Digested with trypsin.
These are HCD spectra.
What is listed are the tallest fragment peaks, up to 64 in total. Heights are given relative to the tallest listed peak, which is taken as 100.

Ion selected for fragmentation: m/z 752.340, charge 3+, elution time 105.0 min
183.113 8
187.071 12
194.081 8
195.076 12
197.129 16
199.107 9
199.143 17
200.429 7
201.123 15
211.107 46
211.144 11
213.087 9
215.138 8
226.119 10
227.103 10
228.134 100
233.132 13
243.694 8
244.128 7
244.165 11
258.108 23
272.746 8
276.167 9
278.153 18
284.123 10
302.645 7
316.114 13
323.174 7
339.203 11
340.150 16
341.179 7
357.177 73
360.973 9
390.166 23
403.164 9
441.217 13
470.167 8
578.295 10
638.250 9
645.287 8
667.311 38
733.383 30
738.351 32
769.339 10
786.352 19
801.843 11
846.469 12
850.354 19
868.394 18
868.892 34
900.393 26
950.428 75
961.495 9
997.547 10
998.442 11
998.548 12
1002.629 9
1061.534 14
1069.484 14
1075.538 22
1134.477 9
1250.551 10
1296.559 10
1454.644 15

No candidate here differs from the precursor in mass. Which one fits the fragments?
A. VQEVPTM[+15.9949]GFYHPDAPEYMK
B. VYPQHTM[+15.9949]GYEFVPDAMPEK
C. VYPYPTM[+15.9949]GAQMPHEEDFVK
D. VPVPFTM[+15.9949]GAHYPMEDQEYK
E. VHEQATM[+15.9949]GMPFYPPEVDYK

Selected: A, VQEVPTM[+15.9949]GFYHPDAPEYMK.

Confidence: secure
Peaks accounted for:
187.071,DA internal
197.129,VP internal
199.107,PT internal
211.107,b2-NH3
213.087,PD internal
227.103,PE internal
228.134,b2
258.108,QE internal
278.153,y2
284.123,PDA internal
340.150,b3-NH3
357.177,b3
390.166,PEY internal
403.164,PTM[+15.9949]G internal
441.217,y3
667.311,y5
738.351,y6
786.352,b14-NH3++
868.394,y15-CH4SO++
868.892,y15-CH4SO++ 13C
900.393,y15++
950.428,y8
1069.484,y9-H2O
1250.551,y10
1454.644,y12